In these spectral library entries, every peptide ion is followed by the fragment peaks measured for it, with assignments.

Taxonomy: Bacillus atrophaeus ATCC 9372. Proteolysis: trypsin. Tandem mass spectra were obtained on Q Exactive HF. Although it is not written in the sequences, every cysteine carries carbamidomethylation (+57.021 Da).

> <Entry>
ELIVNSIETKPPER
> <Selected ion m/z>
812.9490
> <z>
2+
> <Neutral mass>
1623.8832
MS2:
<peak mz="129.102" i="168"/>  <peak mz="173.092" i="50"/>  <peak mz="175.118" i="102"/> [y1]  <peak mz="185.164" i="32"/>  <peak mz="197.129" i="32"/>  <peak mz="215.138" i="202"/> [a2]
<peak mz="225.122" i="58"/> [b2-H2O]  <peak mz="243.107" i="42"/>  <peak mz="243.133" i="577"/> [b2]  <peak mz="258.143" i="37"/>  <peak mz="276.164" i="31"/>  <peak mz="304.131" i="66"/>
<peak mz="310.211" i="34"/>  <peak mz="338.206" i="120"/> [b3-H2O]  <peak mz="356.217" i="309"/> [b3]  <peak mz="377.201" i="50"/>  <peak mz="401.214" i="75"/> [y3]  <peak mz="437.274" i="37"/> [b4-H2O]
<peak mz="444.204" i="41"/> [internal NSIE]  <peak mz="455.284" i="71"/> [b4]  <peak mz="480.257" i="30"/> [y4-H2O]  <peak mz="481.244" i="41"/> [y4-NH3]  <peak mz="497.278" i="172"/>  <peak mz="498.266" i="1000"/> [y4]
<peak mz="528.788" i="32"/> [y9^2]  <peak mz="543.269" i="32"/>  <peak mz="577.305" i="30"/>  <peak mz="585.810" i="114"/> [y10^2]  <peak mz="620.335" i="35"/>  <peak mz="626.356" i="134"/> [y5]
<peak mz="635.343" i="217"/> [y11^2]  <peak mz="638.346" i="86"/> [b6-H2O]  <peak mz="652.329" i="43"/>  <peak mz="656.358" i="48"/> [b6]  <peak mz="691.884" i="121"/> [y12^2]  <peak mz="727.409" i="187"/> [y6]
<peak mz="769.397" i="46"/>  <peak mz="803.940" i="121"/> [precursor-H2O^2]  <peak mz="806.420" i="46"/>  <peak mz="839.425" i="39"/> [y7-NH3]  <peak mz="842.447" i="42"/>  <peak mz="856.449" i="320"/> [y7]
<peak mz="891.965" i="62"/>  <peak mz="960.490" i="37"/>  <peak mz="969.534" i="159"/> [y8]  <peak mz="1008.482" i="29"/>  <peak mz="1025.511" i="41"/>  <peak mz="1056.571" i="248"/> [y9]
<peak mz="1072.488" i="36"/>  <peak mz="1073.484" i="44"/>  <peak mz="1074.473" i="31"/>  <peak mz="1081.016" i="41"/>  <peak mz="1089.037" i="30"/>  <peak mz="1089.539" i="147"/>
<peak mz="1153.583" i="140"/> [y10-NH3]  <peak mz="1155.562" i="31"/>  <peak mz="1156.549" i="40"/>  <peak mz="1170.608" i="542"/> [y10]  <peak mz="1219.530" i="31"/>  <peak mz="1220.559" i="52"/>
<peak mz="1221.545" i="49"/>  <peak mz="1252.638" i="59"/> [y11-NH3]  <peak mz="1269.674" i="314"/> [y11]  <peak mz="1382.744" i="75"/> [y12]
$$$$
Chance of being right: 99%

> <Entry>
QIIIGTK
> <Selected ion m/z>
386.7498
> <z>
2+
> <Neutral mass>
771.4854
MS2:
<peak mz="69.070" i="53"/>  <peak mz="70.066" i="51"/>  <peak mz="72.081" i="422"/>  <peak mz="72.085" i="29"/>  <peak mz="74.061" i="38"/> [Imm-T]  <peak mz="82.603" i="22"/>
<peak mz="84.045" i="74"/> [Imm-Q-NH3]  <peak mz="84.081" i="166"/> [Imm-K-NH3]  <peak mz="86.097" i="1000"/> [Imm-L/I]  <peak mz="98.984" i="36"/>  <peak mz="101.071" i="39"/> [a1]  <peak mz="120.081" i="31"/>
<peak mz="129.066" i="59"/>  <peak mz="129.102" i="282"/> [y1-H2O]  <peak mz="130.086" i="165"/> [y1-NH3]  <peak mz="143.118" i="662"/> [internal IG-CO]  <peak mz="147.112" i="337"/> [y1]  <peak mz="159.112" i="23"/>
<peak mz="171.112" i="172"/> [internal IG]  <peak mz="174.991" i="37"/>  <peak mz="175.118" i="36"/>  <peak mz="185.165" i="38"/>  <peak mz="196.144" i="273"/>  <peak mz="197.128" i="249"/>
<peak mz="199.180" i="92"/> [internal II-CO]  <peak mz="212.138" i="21"/>  <peak mz="214.154" i="166"/> [a2]  <peak mz="224.139" i="212"/> [b2-H2O]  <peak mz="225.122" i="23"/> [b2-NH3]  <peak mz="227.175" i="52"/> [internal II]
<peak mz="230.150" i="40"/> [y2-H2O]  <peak mz="242.149" i="37"/> [b2]  <peak mz="248.158" i="76"/> [y2]  <peak mz="258.144" i="57"/>  <peak mz="266.179" i="26"/> [y5^2]  <peak mz="269.160" i="25"/>
<peak mz="274.915" i="72"/>  <peak mz="276.154" i="74"/>  <peak mz="284.196" i="22"/> [internal IIG]  <peak mz="287.170" i="56"/> [y3-H2O]  <peak mz="292.926" i="114"/>  <peak mz="305.181" i="481"/> [y3]
<peak mz="310.213" i="33"/>  <peak mz="328.186" i="38"/>  <peak mz="337.221" i="114"/> [b3-H2O]  <peak mz="338.209" i="47"/> [b3-NH3]  <peak mz="355.732" i="21"/>  <peak mz="359.732" i="24"/>
<peak mz="368.739" i="63"/>  <peak mz="369.045" i="24"/>  <peak mz="369.233" i="22"/>  <peak mz="377.744" i="456"/> [precursor-H2O^2]  <peak mz="377.798" i="25"/>  <peak mz="389.236" i="103"/>
<peak mz="400.256" i="26"/> [y4-H2O]  <peak mz="418.266" i="289"/> [y4]  <peak mz="429.235" i="22"/>  <peak mz="450.301" i="30"/> [b4-H2O]  <peak mz="504.263" i="87"/>  <peak mz="507.328" i="41"/> [b5-H2O]
<peak mz="531.350" i="236"/> [y5]  <peak mz="603.336" i="167"/>  <peak mz="604.332" i="24"/>  <peak mz="608.383" i="21"/>
$$$$
Chance of being right: 99%

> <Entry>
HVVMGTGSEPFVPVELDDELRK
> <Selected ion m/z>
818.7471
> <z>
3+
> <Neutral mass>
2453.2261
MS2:
<peak mz="169.133" i="108"/> [internal VP-CO]  <peak mz="175.118" i="61"/>  <peak mz="197.127" i="65"/> [internal VP]  <peak mz="199.072" i="26"/>  <peak mz="209.138" i="128"/> [a2]  <peak mz="217.133" i="154"/> [internal PF-CO]
<peak mz="237.133" i="135"/> [b2]  <peak mz="245.076" i="39"/> [internal DE]  <peak mz="245.127" i="133"/> [internal PF]  <peak mz="246.156" i="34"/>  <peak mz="298.936" i="28"/>  <peak mz="316.200" i="39"/>
<peak mz="326.171" i="50"/> [internal PVE]  <peak mz="336.201" i="59"/> [b3]  <peak mz="344.143" i="44"/> [internal LDD]  <peak mz="344.195" i="47"/> [internal PFV]  <peak mz="345.223" i="34"/>  <peak mz="440.700" i="36"/> [b9-H2O^2]
<peak mz="449.711" i="30"/> [b9^2]  <peak mz="467.246" i="37"/> [b4]  <peak mz="489.226" i="47"/> [b10-H2O^2]  <peak mz="498.232" i="95"/> [b10^2]  <peak mz="520.310" i="57"/>  <peak mz="545.338" i="107"/> [y4]
<peak mz="607.323" i="230"/> [y10^2]  <peak mz="621.806" i="25"/>  <peak mz="649.865" i="39"/>  <peak mz="656.852" i="31"/> [y11^2]  <peak mz="657.354" i="33"/> [y11^2 M+1]  <peak mz="660.363" i="96"/> [y5]
<peak mz="769.357" i="76"/> [b8]  <peak mz="775.395" i="242"/> [y6]  <peak mz="776.389" i="66"/>  <peak mz="790.902" i="50"/>  <peak mz="791.387" i="29"/>  <peak mz="798.381" i="40"/>
<peak mz="807.397" i="33"/>  <peak mz="812.729" i="49"/> [precursor-H2O^3]  <peak mz="862.372" i="30"/>  <peak mz="874.459" i="152"/>  <peak mz="880.393" i="120"/> [b9-H2O]  <peak mz="888.464" i="100"/> [y7]
<peak mz="898.407" i="390"/> [b9]  <peak mz="900.424" i="58"/>  <peak mz="960.517" i="40"/>  <peak mz="1006.470" i="38"/>  <peak mz="1017.520" i="159"/> [y8]  <peak mz="1021.522" i="126"/>
<peak mz="1085.530" i="83"/>  <peak mz="1108.557" i="77"/>  <peak mz="1116.571" i="74"/> [y9]  <peak mz="1117.599" i="32"/>  <peak mz="1142.519" i="219"/> [b11]  <peak mz="1143.538" i="148"/>
<peak mz="1144.517" i="48"/>  <peak mz="1165.577" i="169"/>  <peak mz="1196.594" i="57"/> [y10-NH3]  <peak mz="1213.638" i="1000"/> [y10]  <peak mz="1241.588" i="184"/> [b12]  <peak mz="1312.695" i="49"/> [y11]
<peak mz="1556.816" i="103"/> [y13]  <peak mz="1558.833" i="42"/>
$$$$
Chance of being right: 99%

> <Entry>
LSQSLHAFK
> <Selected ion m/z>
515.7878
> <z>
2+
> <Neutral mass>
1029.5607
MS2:
<peak mz="72.081" i="93"/>  <peak mz="84.045" i="71"/> [Imm-Q-NH3]  <peak mz="84.081" i="234"/> [Imm-K-NH3]  <peak mz="86.097" i="1000"/> [Imm-L/I]  <peak mz="101.071" i="139"/> [Imm-Q]  <peak mz="102.055" i="83"/>
<peak mz="106.458" i="55"/>  <peak mz="110.071" i="74"/> [Imm-H]  <peak mz="120.080" i="112"/> [Imm-F]  <peak mz="129.102" i="367"/> [y1-H2O]  <peak mz="130.086" i="100"/> [y1-NH3]  <peak mz="136.076" i="206"/>
<peak mz="147.112" i="166"/> [y1]  <peak mz="157.133" i="82"/>  <peak mz="173.128" i="149"/> [a2]  <peak mz="175.119" i="130"/>  <peak mz="185.103" i="76"/>  <peak mz="185.128" i="159"/>
<peak mz="200.140" i="74"/>  <peak mz="201.121" i="79"/> [b2]  <peak mz="256.504" i="64"/>  <peak mz="294.181" i="86"/> [y2]  <peak mz="303.213" i="139"/>  <peak mz="303.466" i="75"/>
<peak mz="406.719" i="54"/> [y7-H2O^2]  <peak mz="407.218" i="78"/> [y7-NH3^2]  <peak mz="450.239" i="80"/> [y8-H2O^2]  <peak mz="459.246" i="61"/> [y8^2]  <peak mz="557.904" i="74"/>  <peak mz="602.289" i="80"/>
<peak mz="603.280" i="73"/>  <peak mz="702.385" i="114"/> [y6]  <peak mz="845.425" i="91"/>  <peak mz="917.476" i="124"/> [y8]
$$$$
Chance of being right: 99%

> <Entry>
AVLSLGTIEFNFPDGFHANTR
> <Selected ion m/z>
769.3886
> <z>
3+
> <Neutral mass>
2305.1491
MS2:
<peak mz="159.092" i="62"/>  <peak mz="171.113" i="344"/> [b2]  <peak mz="173.128" i="91"/> [internal LS-CO]  <peak mz="175.118" i="113"/> [y1]  <peak mz="183.148" i="48"/>  <peak mz="185.164" i="56"/>
<peak mz="187.144" i="93"/> [internal TI-CO]  <peak mz="201.123" i="120"/> [internal LS]  <peak mz="207.112" i="71"/>  <peak mz="215.138" i="79"/> [internal TI]  <peak mz="239.176" i="55"/>  <peak mz="243.133" i="91"/> [internal IE]
<peak mz="254.148" i="203"/>  <peak mz="262.120" i="90"/>  <peak mz="276.162" i="51"/> [y2]  <peak mz="284.196" i="96"/> [b3]  <peak mz="315.202" i="309"/>  <peak mz="319.173" i="95"/>
<peak mz="337.184" i="52"/>  <peak mz="341.180" i="76"/>  <peak mz="353.216" i="263"/> [b4-H2O]  <peak mz="371.228" i="110"/> [b4]  <peak mz="373.147" i="80"/>  <peak mz="383.187" i="52"/>
<peak mz="390.205" i="139"/> [y3]  <peak mz="461.245" i="122"/> [y4]  <peak mz="466.299" i="57"/> [b5-H2O]  <peak mz="507.738" i="155"/> [y9^2]  <peak mz="541.753" i="52"/>  <peak mz="581.269" i="86"/> [y10^2]
<peak mz="598.302" i="141"/> [y5]  <peak mz="627.269" i="62"/>  <peak mz="638.288" i="60"/> [y11^2]  <peak mz="647.336" i="54"/>  <peak mz="711.836" i="59"/> [y12^2]  <peak mz="712.323" i="127"/>
<peak mz="760.887" i="74"/>  <peak mz="761.400" i="67"/>  <peak mz="762.994" i="67"/>  <peak mz="763.333" i="139"/>  <peak mz="767.334" i="66"/> [y13-H2O^2]  <peak mz="776.328" i="55"/>
<peak mz="776.848" i="91"/>  <peak mz="794.349" i="64"/>  <peak mz="802.392" i="313"/> [y7]  <peak mz="809.380" i="63"/>  <peak mz="833.386" i="63"/>  <peak mz="857.479" i="71"/>
<peak mz="883.919" i="47"/>  <peak mz="911.921" i="93"/> [y16^2]  <peak mz="917.420" i="78"/> [y8]  <peak mz="951.441" i="50"/>  <peak mz="986.520" i="61"/>  <peak mz="997.439" i="87"/> [y9-NH3]
<peak mz="1014.473" i="1000"/> [y9]  <peak mz="1049.451" i="75"/>  <peak mz="1125.525" i="79"/>  <peak mz="1138.603" i="77"/>  <peak mz="1161.539" i="241"/> [y10]  <peak mz="1196.604" i="81"/>
<peak mz="1224.598" i="126"/>  <peak mz="1275.575" i="164"/> [y11]  <peak mz="1422.622" i="122"/>  <peak mz="1551.686" i="85"/> [y13]
$$$$
Chance of being right: 99%